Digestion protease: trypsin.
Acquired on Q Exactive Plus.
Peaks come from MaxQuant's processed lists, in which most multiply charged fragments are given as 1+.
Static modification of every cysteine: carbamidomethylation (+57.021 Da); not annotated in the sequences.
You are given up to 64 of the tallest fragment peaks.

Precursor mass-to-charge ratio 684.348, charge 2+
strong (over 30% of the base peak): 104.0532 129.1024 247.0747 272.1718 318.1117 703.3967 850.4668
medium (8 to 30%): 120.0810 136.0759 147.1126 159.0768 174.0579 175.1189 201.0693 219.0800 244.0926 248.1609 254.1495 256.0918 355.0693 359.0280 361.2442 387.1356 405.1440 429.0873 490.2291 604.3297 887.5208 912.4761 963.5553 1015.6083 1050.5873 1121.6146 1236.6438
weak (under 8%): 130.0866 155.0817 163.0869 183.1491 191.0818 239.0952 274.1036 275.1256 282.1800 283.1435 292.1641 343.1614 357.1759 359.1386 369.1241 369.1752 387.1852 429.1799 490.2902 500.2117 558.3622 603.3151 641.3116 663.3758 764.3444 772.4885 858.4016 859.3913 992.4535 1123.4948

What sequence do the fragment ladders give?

The 2+ precursor at m/z 684.348 corresponds to a neutral mass of 1366.681 Da.

y ladder, starting at 19.018 for water plus a proton, read from the C-terminus:
y1 147.1126: +128.0948 = K
y2 248.1609: +101.0483 = T
y3 361.2442: +113.0833 = L/I
y4 490.2902: +129.0460 = E
y5 604.3297: +114.0395 = N
y6 703.3967: +99.0670 = V
y7 850.4668: +147.0701 = F
y8 963.5553: +113.0885 = L/I
y9 1050.5873: +87.0320 = S
y10 1121.6146: +71.0273 = A
y11 1236.6438: +115.0292 = D
Delta mass, final y ion to intact peptide (MH+): 131.04 = M

b series, read from the N-terminus, beginning at a proton (1.007):
b2 247.0747: +246.0674 = possibly D + M
b3 318.1117: +71.0370 = A
b4 405.1440: +87.0323 = S

The assignment is MDASLFVNEITK, and calculation gives its mass as 1366.680 Da. These steps cannot tell L from I.

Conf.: 99%
Fragment assignments: imm. M 104.0532, imm. F 120.0810, y1-H2O 129.1024, y1-NH3 130.0866, y1 147.1126, internal AS 159.0768, a2 219.0800, internal NE 244.0926, b2 247.0747, y2 248.1609, internal DAS-H2O 256.0918, internal DAS 274.1036, b3 318.1117, internal VNE 343.1614, internal NEI 357.1759, y3 361.2442, b4-H2O 387.1356, internal DASL 387.1852, b4 405.1440, internal FVNE 490.2291, y4 490.2902, b5-H2O 500.2117, y5 604.3297, y6 703.3967, y7 850.4668, y8 963.5553, y9 1050.5873, y10 1121.6146, y11 1236.6438